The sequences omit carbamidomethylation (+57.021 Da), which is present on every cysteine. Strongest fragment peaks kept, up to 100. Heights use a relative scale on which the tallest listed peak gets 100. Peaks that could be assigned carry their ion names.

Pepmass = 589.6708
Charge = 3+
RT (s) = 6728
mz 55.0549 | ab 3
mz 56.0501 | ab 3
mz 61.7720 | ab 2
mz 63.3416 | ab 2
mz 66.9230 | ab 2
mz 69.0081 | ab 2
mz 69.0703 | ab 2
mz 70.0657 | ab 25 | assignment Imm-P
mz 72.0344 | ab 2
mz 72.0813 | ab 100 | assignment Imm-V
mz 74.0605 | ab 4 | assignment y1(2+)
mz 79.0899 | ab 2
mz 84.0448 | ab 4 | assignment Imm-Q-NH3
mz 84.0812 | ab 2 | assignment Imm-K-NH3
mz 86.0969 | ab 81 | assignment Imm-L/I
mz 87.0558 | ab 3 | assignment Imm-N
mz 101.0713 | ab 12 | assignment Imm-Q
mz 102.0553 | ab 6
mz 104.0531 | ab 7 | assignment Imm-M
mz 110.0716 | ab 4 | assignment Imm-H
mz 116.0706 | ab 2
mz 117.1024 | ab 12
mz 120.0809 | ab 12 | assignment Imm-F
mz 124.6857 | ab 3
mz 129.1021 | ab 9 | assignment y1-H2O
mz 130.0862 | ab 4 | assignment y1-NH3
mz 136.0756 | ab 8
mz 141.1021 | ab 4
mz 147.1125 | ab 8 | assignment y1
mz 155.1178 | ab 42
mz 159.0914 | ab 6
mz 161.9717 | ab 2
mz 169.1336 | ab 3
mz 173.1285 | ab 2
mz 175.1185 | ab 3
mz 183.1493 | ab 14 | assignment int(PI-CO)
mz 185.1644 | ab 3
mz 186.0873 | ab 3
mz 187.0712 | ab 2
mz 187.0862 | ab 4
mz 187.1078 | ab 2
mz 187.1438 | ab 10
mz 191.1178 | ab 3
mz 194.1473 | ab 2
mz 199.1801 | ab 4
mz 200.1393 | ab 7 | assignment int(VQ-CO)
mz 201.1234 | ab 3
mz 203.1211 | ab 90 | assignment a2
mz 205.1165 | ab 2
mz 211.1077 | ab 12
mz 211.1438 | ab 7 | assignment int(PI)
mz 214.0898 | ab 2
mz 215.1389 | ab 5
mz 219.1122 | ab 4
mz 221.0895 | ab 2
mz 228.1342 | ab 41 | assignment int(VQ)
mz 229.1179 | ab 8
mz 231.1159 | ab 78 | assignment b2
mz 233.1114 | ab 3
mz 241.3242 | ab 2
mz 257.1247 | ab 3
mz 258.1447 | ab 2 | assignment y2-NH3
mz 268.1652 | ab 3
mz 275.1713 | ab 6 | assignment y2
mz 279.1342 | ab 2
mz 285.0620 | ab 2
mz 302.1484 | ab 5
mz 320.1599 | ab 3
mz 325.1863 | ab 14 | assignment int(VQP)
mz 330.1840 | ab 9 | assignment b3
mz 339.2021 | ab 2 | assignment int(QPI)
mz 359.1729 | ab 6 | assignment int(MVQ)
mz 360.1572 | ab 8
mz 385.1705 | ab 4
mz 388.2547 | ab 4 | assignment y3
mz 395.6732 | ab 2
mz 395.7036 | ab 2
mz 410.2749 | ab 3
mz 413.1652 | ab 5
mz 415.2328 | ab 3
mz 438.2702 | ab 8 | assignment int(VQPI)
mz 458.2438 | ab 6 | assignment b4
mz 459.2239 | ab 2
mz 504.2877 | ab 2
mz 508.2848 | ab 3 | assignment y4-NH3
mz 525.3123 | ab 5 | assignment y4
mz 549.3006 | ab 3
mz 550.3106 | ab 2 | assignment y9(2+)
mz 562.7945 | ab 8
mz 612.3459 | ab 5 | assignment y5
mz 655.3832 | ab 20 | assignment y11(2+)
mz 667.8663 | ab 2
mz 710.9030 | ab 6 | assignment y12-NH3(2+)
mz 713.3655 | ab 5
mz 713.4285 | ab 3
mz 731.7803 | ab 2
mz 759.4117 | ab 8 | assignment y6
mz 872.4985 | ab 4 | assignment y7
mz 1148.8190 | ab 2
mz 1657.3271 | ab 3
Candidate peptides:
* VMVQPINIIFSHLQK - 99%
Formula: C82H135N21O20S | Protein's organism: Cryptococcus neoformans | Neutral mass: 1765.991 Da

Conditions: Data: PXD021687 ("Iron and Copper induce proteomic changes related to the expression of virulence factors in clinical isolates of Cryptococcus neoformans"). Sampled organism(s): Cryptococcus neoformans VNI. Experimental condition: strain: clinical isolate 2807 (VNI); material: cytoplasmic protein extract of yeast cells; medium: minimal medium. The proteins underwent trypsin digestion. Run on Q Exactive HF.